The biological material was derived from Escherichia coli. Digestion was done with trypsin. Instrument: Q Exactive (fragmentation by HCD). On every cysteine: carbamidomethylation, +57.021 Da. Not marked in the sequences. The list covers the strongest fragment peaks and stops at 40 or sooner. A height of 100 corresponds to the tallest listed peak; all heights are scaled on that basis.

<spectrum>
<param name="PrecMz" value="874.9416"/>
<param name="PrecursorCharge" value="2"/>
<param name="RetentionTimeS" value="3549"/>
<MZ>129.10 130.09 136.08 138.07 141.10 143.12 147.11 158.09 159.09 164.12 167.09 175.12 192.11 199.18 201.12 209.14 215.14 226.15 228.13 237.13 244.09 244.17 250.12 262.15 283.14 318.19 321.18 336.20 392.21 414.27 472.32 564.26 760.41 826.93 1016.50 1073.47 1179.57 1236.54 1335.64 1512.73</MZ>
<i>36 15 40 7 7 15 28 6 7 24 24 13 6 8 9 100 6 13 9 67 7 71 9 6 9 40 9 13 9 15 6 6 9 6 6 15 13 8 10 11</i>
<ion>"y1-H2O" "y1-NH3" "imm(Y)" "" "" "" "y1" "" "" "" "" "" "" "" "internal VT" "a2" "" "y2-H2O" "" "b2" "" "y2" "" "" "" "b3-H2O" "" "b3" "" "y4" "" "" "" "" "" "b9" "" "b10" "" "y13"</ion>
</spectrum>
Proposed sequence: HVVTFNMDEYVGLPK
P(correct): 99%
Modifications: none | Theoretical neutral mass: 1747.8603 Da | Mass error: +4.7 ppm | Matched intensity: 67% | Protein's organism: Escherichia coli | Order not shown by the fragments: H1-V2, T4-E9, G12-L13